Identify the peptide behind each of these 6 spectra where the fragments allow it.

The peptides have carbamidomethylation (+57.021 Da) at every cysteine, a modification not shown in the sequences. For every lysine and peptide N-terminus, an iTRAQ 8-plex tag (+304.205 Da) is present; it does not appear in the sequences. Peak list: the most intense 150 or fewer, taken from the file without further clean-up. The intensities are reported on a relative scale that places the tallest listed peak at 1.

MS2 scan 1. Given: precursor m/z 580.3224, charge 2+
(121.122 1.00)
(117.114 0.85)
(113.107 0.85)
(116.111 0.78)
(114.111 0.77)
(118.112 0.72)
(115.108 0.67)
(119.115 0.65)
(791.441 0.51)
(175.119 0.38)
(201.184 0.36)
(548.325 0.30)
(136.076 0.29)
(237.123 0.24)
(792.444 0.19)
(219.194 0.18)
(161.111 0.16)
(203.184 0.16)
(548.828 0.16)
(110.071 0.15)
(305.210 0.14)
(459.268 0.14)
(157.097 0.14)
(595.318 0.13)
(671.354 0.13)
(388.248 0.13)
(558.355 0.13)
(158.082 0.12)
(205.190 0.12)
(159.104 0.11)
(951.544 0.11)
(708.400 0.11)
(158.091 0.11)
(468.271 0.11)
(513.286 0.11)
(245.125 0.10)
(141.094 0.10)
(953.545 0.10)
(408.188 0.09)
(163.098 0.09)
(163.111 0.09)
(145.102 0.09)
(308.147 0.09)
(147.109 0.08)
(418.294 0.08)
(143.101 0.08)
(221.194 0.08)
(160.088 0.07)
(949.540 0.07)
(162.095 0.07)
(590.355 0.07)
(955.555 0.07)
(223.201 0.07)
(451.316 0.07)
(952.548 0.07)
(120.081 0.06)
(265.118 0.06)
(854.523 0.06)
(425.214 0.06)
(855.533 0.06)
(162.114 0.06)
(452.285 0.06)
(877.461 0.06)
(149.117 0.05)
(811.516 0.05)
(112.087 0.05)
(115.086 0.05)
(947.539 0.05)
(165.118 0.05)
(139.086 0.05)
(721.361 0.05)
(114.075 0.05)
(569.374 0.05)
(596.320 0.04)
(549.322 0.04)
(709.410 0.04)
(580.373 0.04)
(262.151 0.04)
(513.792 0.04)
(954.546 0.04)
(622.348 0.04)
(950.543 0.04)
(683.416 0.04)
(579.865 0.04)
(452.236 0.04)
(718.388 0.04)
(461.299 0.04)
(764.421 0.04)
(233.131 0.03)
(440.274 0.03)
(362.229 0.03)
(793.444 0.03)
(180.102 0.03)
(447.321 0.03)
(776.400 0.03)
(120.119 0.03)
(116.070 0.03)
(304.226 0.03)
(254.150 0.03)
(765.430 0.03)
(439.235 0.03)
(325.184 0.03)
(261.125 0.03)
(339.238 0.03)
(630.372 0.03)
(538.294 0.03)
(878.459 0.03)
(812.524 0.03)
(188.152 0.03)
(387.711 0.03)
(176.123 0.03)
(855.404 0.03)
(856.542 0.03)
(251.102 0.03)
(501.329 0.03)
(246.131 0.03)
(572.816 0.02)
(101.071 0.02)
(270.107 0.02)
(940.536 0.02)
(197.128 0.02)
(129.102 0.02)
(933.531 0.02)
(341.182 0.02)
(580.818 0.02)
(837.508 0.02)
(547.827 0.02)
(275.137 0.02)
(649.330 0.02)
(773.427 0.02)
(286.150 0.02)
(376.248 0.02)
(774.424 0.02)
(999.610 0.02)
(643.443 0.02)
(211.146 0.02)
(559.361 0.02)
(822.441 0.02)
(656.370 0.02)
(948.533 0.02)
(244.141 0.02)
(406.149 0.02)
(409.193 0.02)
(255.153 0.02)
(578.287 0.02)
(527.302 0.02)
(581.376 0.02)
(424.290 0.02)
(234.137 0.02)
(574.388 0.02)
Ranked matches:
1. M[Oxidation]LGLYSR, probability 95%
Share of listed intensity explained: 55%; Backbone bonds with an ion: 6 of 6; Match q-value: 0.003
Assigned peaks:
immonium R-NH3: 112.087
tag reporter: 113.107
tag reporter: 114.111
tag reporter: 115.108
tag reporter: 116.111
tag reporter: 117.114
tag reporter: 118.112
tag reporter: 119.115
tag reporter: 120.119
tag reporter: 121.122
immonium Y: 136.076
y1-NH3: 158.091
y1: 175.119
y1 isotope: 176.123
y2-H2O: 244.141
y2-NH3: 245.125
y2-NH3 isotope: 246.131
y2: 262.151
whole tag: 305.210
y3-NH3: 408.188
y3-NH3 isotope: 409.193
y3: 425.214
b2-CH4SO: 501.329
y4: 538.294
p-CH4SO++: 548.325
p-CH4SO++ isotope: 548.828
b3-CH4SO: 558.355
b3-CH4SO isotope: 559.361
y5-NH3: 578.287
y5: 595.318
y5 isotope: 596.320
b3: 622.348
y6: 708.400
y6 isotope: 709.410

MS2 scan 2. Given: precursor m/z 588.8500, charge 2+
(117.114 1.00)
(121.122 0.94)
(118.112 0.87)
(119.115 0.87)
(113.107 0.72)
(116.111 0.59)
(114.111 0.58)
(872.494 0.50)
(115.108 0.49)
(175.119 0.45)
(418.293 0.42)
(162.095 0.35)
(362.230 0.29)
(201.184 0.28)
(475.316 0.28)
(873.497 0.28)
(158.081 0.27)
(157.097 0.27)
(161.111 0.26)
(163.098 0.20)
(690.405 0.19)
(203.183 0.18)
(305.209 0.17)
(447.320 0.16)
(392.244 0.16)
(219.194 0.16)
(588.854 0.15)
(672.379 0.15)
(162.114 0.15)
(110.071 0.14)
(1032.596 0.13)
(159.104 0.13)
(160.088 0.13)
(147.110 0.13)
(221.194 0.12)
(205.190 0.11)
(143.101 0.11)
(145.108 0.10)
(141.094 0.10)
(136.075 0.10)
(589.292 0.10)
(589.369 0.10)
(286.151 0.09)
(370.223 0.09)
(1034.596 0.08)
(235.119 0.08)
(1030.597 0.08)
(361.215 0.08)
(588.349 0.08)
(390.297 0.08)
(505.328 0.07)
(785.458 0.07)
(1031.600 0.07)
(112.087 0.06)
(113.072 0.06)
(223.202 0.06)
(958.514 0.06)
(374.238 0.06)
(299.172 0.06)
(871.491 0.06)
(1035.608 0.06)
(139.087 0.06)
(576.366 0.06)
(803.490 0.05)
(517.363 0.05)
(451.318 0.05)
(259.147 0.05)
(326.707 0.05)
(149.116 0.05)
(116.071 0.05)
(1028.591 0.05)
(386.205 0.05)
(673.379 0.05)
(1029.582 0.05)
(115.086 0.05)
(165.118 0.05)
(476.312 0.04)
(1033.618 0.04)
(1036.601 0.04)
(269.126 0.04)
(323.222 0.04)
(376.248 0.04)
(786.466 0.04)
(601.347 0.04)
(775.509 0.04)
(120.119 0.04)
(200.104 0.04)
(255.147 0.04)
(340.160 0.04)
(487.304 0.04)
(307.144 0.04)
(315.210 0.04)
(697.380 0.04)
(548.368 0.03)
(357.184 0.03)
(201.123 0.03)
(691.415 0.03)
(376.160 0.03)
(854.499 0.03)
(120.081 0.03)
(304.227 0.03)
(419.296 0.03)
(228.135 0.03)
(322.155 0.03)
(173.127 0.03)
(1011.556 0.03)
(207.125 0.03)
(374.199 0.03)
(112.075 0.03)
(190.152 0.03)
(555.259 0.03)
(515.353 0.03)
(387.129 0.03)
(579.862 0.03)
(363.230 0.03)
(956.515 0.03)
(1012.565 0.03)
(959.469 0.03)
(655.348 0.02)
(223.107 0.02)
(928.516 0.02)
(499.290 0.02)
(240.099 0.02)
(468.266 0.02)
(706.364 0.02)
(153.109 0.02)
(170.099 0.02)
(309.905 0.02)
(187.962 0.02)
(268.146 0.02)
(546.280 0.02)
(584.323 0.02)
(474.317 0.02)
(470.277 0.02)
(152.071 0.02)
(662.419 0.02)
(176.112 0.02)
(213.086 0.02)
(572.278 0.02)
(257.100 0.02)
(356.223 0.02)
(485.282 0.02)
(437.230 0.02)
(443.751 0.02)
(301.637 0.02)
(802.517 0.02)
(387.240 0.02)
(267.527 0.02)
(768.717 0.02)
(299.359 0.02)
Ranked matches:
1. SIANLAQR, probability 85%
Share of listed intensity explained: 46%; Backbone bonds with an ion: 6 of 7; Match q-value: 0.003
Assigned peaks:
immonium R-NH3: 112.087
tag reporter: 113.107
tag reporter: 114.111
tag reporter: 115.108
tag reporter: 116.111
tag reporter: 117.114
tag reporter: 118.112
tag reporter: 119.115
tag reporter: 120.119
tag reporter: 121.122
y1: 175.119
y2-NH3: 286.151
y3-NH3: 357.184
b1: 392.244
y4-NH3: 470.277
y4: 487.304
b2: 505.328
a3: 548.368
b3: 576.366
y5-NH3: 584.323
p++: 588.854
y5: 601.347
y6-NH3: 655.348
y6: 672.379
y6 isotope: 673.379
b4: 690.405
y7: 785.458
y7 isotope: 786.466
b5: 803.490

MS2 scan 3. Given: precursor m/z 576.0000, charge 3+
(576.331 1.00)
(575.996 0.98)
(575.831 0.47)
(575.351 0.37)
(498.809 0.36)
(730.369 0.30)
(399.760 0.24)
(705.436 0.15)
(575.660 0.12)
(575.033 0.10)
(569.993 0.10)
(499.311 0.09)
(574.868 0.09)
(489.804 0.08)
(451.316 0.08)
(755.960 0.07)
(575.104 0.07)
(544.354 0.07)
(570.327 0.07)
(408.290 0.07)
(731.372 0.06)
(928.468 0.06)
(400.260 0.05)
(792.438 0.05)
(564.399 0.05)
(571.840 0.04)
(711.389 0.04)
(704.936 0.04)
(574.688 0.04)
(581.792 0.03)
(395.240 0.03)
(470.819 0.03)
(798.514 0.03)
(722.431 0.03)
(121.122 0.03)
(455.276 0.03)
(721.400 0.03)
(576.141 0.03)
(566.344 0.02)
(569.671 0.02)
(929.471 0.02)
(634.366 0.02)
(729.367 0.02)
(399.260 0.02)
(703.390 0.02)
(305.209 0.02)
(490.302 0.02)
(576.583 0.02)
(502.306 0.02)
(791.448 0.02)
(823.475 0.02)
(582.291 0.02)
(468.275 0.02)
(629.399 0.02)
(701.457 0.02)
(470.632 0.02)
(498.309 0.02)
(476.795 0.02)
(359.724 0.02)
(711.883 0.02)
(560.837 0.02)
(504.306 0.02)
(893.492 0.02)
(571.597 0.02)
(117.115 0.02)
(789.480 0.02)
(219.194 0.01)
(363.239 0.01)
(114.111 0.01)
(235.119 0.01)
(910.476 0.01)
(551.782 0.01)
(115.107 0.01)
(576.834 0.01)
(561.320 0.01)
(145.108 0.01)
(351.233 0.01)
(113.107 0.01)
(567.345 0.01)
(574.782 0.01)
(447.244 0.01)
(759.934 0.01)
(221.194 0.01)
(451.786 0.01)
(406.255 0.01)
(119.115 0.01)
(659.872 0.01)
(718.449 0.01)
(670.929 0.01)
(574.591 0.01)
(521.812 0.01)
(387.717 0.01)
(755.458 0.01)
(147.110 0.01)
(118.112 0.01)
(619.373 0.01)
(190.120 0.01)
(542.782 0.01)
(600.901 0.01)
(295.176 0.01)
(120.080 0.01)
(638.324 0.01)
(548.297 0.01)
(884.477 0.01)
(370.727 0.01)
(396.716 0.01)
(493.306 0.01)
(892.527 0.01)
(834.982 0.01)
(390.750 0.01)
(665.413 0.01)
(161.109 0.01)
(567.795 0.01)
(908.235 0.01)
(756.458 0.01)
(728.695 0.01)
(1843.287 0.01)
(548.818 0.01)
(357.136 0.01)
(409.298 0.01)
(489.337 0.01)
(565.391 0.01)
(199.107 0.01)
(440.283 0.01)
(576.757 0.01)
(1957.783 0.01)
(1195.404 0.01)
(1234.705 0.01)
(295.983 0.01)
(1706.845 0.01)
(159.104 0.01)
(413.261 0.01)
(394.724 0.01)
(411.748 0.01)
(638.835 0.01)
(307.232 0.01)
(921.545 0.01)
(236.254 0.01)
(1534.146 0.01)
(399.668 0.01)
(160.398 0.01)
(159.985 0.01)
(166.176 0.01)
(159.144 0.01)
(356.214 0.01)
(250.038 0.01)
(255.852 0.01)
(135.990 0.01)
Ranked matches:
1. YFDPTPHLK, probability 90%
Share of listed intensity explained: 56%; Backbone bonds with an ion: 6 of 8; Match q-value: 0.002
Assigned peaks:
tag reporter: 113.107
tag reporter: 114.111
tag reporter: 115.107
tag reporter: 117.115
tag reporter: 118.112
tag reporter: 119.115
tag reporter: 121.122
int PT: 199.107
int PH: 235.119
whole tag: 305.209
y3++: 351.233
y4++: 399.760
y4++ isotope: 400.260
a1: 440.283
y1: 451.316
b1: 468.275
y6-H2O++: 489.804
y6-H2O++ isotope: 490.302
y6++: 498.809
y6++ isotope: 499.311
y2: 564.399
p-H2O+++: 569.993
p-H2O+++ isotope: 570.327
p+++: 575.996
p+++ isotope: 576.331
b7++: 581.792
b7++ isotope: 582.291
y3: 701.457
b3: 730.369
b3 isotope: 731.372
y4: 798.514
b5: 928.468
b5 isotope: 929.471

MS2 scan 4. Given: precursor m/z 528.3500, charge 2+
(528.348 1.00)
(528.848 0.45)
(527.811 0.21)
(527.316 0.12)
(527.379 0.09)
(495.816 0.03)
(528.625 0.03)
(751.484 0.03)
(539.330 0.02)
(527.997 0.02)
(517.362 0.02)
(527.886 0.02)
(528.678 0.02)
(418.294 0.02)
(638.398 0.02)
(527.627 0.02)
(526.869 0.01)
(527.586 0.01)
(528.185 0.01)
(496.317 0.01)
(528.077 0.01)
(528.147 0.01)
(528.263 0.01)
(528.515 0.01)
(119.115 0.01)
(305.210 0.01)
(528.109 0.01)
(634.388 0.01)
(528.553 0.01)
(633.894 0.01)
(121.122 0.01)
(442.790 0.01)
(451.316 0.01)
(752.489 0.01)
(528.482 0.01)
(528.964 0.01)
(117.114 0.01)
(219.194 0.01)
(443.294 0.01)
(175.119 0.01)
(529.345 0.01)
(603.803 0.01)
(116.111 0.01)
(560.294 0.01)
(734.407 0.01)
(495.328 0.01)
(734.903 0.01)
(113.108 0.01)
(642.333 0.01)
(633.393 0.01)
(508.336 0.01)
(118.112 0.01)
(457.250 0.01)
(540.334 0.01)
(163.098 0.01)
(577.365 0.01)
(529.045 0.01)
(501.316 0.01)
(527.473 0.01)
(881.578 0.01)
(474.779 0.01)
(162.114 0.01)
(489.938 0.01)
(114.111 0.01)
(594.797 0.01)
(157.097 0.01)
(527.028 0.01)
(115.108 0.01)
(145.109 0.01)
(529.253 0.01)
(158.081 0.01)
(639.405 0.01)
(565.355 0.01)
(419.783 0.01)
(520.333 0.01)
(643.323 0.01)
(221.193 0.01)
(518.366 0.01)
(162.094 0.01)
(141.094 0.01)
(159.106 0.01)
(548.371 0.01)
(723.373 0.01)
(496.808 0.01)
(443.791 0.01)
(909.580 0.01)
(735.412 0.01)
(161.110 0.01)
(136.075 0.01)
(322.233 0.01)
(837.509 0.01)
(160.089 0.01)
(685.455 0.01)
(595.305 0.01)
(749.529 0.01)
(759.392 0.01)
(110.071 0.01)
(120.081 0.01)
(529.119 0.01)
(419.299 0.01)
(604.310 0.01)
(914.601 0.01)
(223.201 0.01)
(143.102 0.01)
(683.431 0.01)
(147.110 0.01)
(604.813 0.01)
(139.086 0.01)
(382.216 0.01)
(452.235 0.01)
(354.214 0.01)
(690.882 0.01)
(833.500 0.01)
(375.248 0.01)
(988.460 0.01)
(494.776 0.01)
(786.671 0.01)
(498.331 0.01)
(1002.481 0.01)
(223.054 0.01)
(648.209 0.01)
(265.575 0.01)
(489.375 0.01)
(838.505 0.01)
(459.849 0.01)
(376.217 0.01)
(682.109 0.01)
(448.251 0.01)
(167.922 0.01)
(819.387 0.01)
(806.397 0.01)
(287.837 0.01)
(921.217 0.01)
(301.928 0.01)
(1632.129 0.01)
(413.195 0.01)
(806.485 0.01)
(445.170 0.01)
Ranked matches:
1. LVPAPVR, probability 45%
Assigned peaks:
tag reporter: 113.108
tag reporter: 114.111
tag reporter: 115.108
tag reporter: 116.111
tag reporter: 117.114
tag reporter: 118.112
tag reporter: 119.115
tag reporter: 121.122
y1: 175.119
whole tag: 305.210
y3-NH3: 354.214
b1: 418.294
b1 isotope: 419.299
a2: 489.375
b2: 517.362
b2 isotope: 518.366
p++: 528.348
y5: 539.330
y5 isotope: 540.334
y6: 638.398
y6 isotope: 639.405
b4: 685.455
b6: 881.578

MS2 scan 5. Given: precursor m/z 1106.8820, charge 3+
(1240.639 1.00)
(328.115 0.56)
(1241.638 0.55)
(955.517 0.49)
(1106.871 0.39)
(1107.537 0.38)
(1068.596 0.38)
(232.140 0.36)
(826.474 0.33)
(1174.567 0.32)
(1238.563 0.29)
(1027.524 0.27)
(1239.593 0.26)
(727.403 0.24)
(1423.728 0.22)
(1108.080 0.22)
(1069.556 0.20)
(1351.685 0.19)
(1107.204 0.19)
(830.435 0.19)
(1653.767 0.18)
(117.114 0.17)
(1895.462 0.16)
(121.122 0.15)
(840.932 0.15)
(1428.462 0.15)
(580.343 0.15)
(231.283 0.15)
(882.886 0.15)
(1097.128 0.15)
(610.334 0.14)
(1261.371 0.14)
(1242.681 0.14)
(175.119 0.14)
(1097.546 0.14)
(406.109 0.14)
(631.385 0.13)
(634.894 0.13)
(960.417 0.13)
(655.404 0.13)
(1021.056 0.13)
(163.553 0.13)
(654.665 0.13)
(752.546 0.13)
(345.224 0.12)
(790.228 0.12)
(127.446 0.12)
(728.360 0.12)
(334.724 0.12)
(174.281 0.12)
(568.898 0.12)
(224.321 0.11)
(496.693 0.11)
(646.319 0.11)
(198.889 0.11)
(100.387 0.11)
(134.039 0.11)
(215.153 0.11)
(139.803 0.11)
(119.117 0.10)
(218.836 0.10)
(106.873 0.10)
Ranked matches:
1. GFAFVELGDPDDVTEAIFNM[Oxidation]DGAELLGR, probability 90%
Share of listed intensity explained: 51%; Backbone bonds with an ion: 12 of 27; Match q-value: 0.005
Assigned peaks:
tag reporter: 117.114
tag reporter: 119.117
tag reporter: 121.122
y1: 175.119
y2: 232.140
int DPD: 328.115
y3: 345.224
b3: 580.343
b4: 727.403
b5: 826.474
y8: 830.435
b6: 955.517
b7: 1068.596
p+++: 1106.871
p+++ isotope: 1107.204
p+++ 2nd isotope: 1107.537
y11: 1238.563
b9: 1240.639
b9 isotope: 1241.638
y12: 1351.685

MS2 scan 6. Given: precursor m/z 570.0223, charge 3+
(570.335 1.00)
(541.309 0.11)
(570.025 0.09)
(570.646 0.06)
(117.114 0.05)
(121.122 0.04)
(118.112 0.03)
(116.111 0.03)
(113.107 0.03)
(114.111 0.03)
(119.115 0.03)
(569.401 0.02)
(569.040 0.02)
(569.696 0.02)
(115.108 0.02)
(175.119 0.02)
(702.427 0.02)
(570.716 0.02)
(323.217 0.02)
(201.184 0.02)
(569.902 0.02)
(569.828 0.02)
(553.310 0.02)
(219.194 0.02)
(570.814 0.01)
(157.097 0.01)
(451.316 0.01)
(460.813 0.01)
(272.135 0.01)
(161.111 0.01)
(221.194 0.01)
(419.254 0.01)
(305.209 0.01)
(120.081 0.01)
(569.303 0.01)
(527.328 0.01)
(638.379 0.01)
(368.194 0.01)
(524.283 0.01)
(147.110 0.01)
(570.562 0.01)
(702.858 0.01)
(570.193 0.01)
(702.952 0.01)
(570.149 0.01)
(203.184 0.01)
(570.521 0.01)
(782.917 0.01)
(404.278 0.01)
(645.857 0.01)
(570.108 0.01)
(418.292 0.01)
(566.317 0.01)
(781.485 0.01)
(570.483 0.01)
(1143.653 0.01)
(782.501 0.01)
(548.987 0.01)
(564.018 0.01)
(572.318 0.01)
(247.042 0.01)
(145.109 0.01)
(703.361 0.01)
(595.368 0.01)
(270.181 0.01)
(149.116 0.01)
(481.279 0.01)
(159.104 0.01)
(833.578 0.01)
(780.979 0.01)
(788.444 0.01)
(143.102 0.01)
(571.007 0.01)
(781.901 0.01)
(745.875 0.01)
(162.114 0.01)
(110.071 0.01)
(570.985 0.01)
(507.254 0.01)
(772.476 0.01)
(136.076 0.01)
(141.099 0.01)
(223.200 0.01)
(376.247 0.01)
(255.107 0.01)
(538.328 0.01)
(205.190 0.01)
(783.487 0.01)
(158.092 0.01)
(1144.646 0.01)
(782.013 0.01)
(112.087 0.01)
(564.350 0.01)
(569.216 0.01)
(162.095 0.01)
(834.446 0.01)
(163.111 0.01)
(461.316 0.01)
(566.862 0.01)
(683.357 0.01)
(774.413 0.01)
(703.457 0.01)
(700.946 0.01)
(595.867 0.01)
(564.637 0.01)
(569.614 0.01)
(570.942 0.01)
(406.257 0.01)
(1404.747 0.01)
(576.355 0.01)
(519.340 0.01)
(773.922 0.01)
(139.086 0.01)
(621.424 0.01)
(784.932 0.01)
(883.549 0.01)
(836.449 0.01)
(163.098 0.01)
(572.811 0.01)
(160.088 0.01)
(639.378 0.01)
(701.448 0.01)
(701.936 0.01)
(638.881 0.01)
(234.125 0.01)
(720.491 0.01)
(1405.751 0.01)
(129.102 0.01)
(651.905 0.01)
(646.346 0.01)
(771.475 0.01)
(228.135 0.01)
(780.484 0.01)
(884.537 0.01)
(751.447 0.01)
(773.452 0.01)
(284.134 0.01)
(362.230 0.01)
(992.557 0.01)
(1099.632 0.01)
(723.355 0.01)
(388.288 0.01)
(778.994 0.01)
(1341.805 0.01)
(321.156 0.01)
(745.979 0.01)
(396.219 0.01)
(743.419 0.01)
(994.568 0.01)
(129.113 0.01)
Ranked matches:
1. TLGPDSLLRK, probability 80%
Assigned peaks:
immonium R-NH3: 112.087
tag reporter: 113.107
tag reporter: 114.111
tag reporter: 115.108
tag reporter: 116.111
tag reporter: 117.114
tag reporter: 118.112
tag reporter: 119.115
tag reporter: 121.122
immonium R: 129.113
whole tag: 305.209
b1: 406.257
y1: 451.316
y5++: 460.813
y5++ isotope: 461.316
b2: 519.340
p-H2O+++: 564.018
p-H2O+++ isotope: 564.350
y7++: 566.862
p+++: 570.025
b3: 576.355
y8++: 595.368
y8++ isotope: 595.867
y9++: 651.905
y3: 720.491
b5: 788.444
y4: 833.578

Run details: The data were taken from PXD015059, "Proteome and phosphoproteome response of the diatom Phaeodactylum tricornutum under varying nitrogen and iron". Species sampled: Phaeodactylum tricornutum. The diatom Phaeodactylum tricornutum was grown under varying iron levels over a diel cycle, or under short-term nitrogen changes with different nitrogen sources. The proteome and phosphoproteome were profiled with iTRAQ labelling to find phosphorylation changes tied to nutrient status. Protease for the digest: trypsin. The data come from LTQ Orbitrap Velos.